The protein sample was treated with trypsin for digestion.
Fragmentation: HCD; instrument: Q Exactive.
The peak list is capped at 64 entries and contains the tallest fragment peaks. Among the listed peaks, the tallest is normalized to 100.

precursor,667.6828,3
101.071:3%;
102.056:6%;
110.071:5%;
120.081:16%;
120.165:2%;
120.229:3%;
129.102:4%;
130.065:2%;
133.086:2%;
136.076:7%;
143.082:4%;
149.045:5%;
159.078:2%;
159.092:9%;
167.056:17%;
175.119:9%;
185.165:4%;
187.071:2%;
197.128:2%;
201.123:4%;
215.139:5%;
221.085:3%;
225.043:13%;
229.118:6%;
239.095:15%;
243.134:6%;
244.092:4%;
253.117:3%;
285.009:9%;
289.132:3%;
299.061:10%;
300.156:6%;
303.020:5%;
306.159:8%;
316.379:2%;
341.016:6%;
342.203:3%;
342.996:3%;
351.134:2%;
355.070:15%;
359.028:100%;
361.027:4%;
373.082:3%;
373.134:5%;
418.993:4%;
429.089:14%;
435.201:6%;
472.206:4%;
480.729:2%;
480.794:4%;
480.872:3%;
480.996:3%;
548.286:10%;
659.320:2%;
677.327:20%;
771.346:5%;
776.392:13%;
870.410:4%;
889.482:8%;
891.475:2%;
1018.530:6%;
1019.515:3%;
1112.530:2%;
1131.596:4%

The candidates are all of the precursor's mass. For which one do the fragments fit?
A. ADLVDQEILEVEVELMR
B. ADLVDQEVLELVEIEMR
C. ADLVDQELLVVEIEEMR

B.

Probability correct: 0.90
Peak annotations:
y1 175.119
y2 306.159
y3 435.201
y4 548.286
y5 677.327
y6 776.392
y7 889.482
y8 1018.530
y9 1131.596
b2 187.071
b3 300.156
b7 771.346
b8 870.410
b10 1112.530
y2-NH3 289.132
y5-H2O 659.320
a2 159.078
EVL internal 342.203
DQE internal 373.134
VDQE internal 472.206
imm Q 101.071
imm E 102.056